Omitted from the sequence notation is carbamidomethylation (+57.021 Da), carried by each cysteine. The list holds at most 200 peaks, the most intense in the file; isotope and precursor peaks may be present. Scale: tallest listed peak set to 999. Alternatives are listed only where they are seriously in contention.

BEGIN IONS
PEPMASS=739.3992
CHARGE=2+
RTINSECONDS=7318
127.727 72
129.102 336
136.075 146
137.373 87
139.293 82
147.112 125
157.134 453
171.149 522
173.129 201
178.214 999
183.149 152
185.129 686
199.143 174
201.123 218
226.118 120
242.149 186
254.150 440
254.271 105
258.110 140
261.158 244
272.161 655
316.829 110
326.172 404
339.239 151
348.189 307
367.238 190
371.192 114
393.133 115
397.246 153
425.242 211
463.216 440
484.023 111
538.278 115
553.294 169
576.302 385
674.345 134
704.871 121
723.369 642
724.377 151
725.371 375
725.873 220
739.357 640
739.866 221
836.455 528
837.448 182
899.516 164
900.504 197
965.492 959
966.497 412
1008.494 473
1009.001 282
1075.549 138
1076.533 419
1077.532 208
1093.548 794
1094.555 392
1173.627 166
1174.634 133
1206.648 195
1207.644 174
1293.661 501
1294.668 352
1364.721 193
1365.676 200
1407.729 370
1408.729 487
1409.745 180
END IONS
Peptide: LASLQELFLDSNK
Match probability: 0.99
PTMs: none
Molecular formula: C66H108N16O22
Matched intensity: 58%
Backbone bonds with an ion: 12 of 12
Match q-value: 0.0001
Organism: Macaca mulatta
Order taken from the database: none
Fragment assignments:
| m/z | ion |
|---|---|
| 129.10 | y1-18 |
| 147.11 | y1 |
| 157.13 | a2 |
| 173.13 | SL-28 internal |
| 185.13 | b2 |
| 201.12 | SL internal |
| 242.15 | LQ internal |
| 254.15 | b3-18 |
| 258.11 | QE internal |
| 261.16 | y2 |
| 272.16 | b3 |
| 348.19 | y3 |
| 367.24 | b4-18 |
| 371.19 | LQE internal |
| 463.22 | y4 |
| 538.28 | y9-18^2 |
| 576.30 | y5 |
| 674.35 | y12-17^2 |
| 723.37 | y6 |
| 724.38 | y6 isotope |
| 836.46 | y7 |
| 965.49 | y8 |
| 966.50 | y8 isotope |
| 1075.55 | y9-18 |
| 1076.53 | y9-17 |
| 1077.53 | y9-17 isotope |
| 1093.55 | y9 |
| 1094.56 | y9 isotope |
| 1206.65 | y10 |
| 1207.64 | y10 isotope |
| 1293.66 | y11 |
| 1294.67 | y11 isotope |
| 1364.72 | y12 |

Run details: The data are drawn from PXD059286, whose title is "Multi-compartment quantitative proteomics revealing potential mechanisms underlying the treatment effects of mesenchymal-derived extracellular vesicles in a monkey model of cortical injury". The sample derives from Macaca mulatta. Experimental condition: material: depleted plasma; health: cortical injury of primary motor cortex; time: 14 days after injury (before second infusion). Enzymatic digestion was performed using trypsin. Spectra were recorded on Orbitrap Fusion Lumos using HCD fragmentation.